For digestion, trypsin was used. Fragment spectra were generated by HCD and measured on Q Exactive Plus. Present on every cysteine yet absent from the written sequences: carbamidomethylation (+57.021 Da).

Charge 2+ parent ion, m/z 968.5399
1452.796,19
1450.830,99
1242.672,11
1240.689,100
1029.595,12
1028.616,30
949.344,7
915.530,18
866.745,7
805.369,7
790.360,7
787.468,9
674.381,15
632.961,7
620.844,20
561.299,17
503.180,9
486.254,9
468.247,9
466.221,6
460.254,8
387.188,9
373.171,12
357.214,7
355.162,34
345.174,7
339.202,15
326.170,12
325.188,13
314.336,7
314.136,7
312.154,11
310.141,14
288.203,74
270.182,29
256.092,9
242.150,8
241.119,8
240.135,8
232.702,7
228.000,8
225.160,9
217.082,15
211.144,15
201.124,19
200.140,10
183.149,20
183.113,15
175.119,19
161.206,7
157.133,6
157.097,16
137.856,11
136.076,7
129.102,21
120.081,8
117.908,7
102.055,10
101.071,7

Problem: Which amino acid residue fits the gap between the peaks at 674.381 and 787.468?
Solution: A gap of 113.087 fits leucine or isoleucine (L/I), residue mass 113.084.

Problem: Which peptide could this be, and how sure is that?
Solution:
- GVLSEPLPDLQLLTGDIR 99%

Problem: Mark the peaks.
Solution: 101.071 -> Imm-Q, 102.055 -> Imm-E, 129.102 -> a2, 157.097 -> b2, 175.119 -> y1, 183.113 -> int LS-H2O, 183.149 -> int PL-CO, 201.124 -> int LS, 211.144 -> int PL, 217.082 -> int SE, 242.150 -> int LQ, 270.182 -> b3, 288.203 -> y2, 314.136 -> int SEP, 326.170 -> int LPD, 339.202 -> b4-H2O, 357.214 -> b4, 387.188 -> int LTGD, 460.254 -> y4, 468.247 -> b5-H2O, 486.254 -> b5, 561.299 -> y5, 620.844 -> y11++, 674.381 -> y6, 787.468 -> y7, 915.530 -> y8, 1028.616 -> y9, 1240.689 -> y11, 1450.830 -> y13

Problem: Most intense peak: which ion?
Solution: The ion y11 accounts for m/z 1240.689: the last 11 residues (PDLQLLTGDIR), charge 1+.